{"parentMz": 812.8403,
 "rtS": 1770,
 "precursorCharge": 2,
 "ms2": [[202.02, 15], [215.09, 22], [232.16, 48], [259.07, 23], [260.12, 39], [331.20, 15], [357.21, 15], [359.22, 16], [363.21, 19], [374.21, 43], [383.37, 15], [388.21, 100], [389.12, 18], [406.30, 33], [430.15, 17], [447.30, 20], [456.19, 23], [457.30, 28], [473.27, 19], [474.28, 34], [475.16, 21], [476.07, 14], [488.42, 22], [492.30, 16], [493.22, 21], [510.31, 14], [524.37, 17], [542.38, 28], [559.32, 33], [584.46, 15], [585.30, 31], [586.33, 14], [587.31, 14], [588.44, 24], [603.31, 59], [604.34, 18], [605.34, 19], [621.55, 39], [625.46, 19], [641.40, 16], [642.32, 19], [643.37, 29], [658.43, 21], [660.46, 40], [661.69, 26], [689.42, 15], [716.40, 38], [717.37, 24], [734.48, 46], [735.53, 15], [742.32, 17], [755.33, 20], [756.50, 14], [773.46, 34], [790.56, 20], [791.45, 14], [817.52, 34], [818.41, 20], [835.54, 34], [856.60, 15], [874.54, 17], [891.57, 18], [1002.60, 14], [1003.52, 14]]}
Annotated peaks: y2 232.16, y6 605.34, y8 790.56, y9 891.57, b2 259.07, b3 406.30, b4 493.22, b5 621.55, b6 734.48, b7 835.54, y6-17 588.44, b3-18 388.21, b5-18 603.31, b6-18 716.40, b7-18 817.52, b9-18 1002.60, b8-18 or y9-17 874.54, b3-18+i 389.12, b6+i 735.53, b7-18+i 818.41
Putative peptide: EEM(ox)SQLTGQNSGDVN, probability 99%
Modified residues: oxidation on M3; Formula: C62H101N19O30S; Error: -1.4 ppm; Intensity explained: 41%; Cleavages seen: 8 of 14; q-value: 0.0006; Source protein: Keratin, type I cytoskeletal 9 (KRT9, P35527); Position in protein: 294-308; Species: Homo sapiens; Termini: one end was not made by the enzyme; Order taken from the database: G8-Q9, N10-D13, V14-N15

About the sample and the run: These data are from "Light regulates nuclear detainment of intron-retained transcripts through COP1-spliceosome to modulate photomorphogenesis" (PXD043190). The sample material stems from Arabidopsis thaliana. Sample details: genotype: DCS4 overexpression (Flag tag); treatment: immunoprecipitation bait DCS4 (Flag tag). Digestion enzyme: trypsin. Precursors were fragmented using HCD; instrument: Orbitrap Fusion. Fragment m/z values are accurate only to about 0.5.